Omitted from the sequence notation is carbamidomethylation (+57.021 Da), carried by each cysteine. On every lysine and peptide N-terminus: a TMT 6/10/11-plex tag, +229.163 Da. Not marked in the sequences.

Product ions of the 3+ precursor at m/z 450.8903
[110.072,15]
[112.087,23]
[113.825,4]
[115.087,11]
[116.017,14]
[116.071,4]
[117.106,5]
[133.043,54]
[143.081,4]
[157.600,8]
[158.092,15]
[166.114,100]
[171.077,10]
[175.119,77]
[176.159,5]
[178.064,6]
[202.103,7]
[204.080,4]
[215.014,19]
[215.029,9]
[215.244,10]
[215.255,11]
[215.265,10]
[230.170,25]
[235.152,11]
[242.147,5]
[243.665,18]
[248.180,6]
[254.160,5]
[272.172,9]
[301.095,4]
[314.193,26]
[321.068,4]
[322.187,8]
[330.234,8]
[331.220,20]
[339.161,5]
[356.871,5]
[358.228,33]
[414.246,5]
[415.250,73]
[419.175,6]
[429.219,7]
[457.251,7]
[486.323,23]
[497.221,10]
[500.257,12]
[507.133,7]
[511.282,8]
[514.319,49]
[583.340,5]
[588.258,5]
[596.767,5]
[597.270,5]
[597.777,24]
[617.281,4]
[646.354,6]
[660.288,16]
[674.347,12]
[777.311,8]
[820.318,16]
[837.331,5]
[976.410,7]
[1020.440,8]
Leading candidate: QGVCCADRR [confident, 99%]
PTMs: only the fixed ones; Monoisotopic mass: 1349.6495 Da; Error: -0.3 ppm; Intensity explained: 69%; Cleavages seen: 6 of 8; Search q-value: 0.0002; Protein: Progranulin (GRN, P28799); Position in protein: 548-556; Precursor neutral mass: 1349.649 Da
Assignments:
[110.072,15] none
[112.087,23] imm(R-NH3)
[113.825,4] none
[115.087,11] none
[116.017,14] none
[116.071,4] none
[117.106,5] none
[133.043,54] imm(C(cam))
[143.081,4] none
[157.600,8] y2-NH3++
[158.092,15] y1-NH3
[166.114,100] y2++
[171.077,10] none
[175.119,77] y1
[176.159,5] none
[178.064,6] none
[202.103,7] none
[204.080,4] none
[215.014,19] none
[215.029,9] none
[215.244,10] none
[215.255,11] none
[215.265,10] none
[230.170,25] whole tag
[235.152,11] none
[242.147,5] none
[243.665,18] none
[248.180,6] none
[254.160,5] none
[272.172,9] none
[301.095,4] none
[314.193,26] y2-NH3
[321.068,4] internal CC
[322.187,8] none
[330.234,8] a1
[331.220,20] y2
[339.161,5] y5++
[356.871,5] none
[358.228,33] b1
[414.246,5] none
[415.250,73] b2
[419.175,6] y6++
[429.219,7] y3-NH3
[457.251,7] none
[486.323,23] a3
[497.221,10] y8++
[500.257,12] y4-NH3
[507.133,7] internal CCAD
[511.282,8] none
[514.319,49] b3
[583.340,5] none
[588.258,5] none
[596.767,5] none
[597.270,5] none
[597.777,24] none
[617.281,4] none
[646.354,6] a4
[660.288,16] y5-NH3
[674.347,12] b4
[777.311,8] none
[820.318,16] y6-NH3
[837.331,5] none
[976.410,7] y8-NH3
[1020.440,8] b7

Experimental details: The peptides result from digestion with trypsin.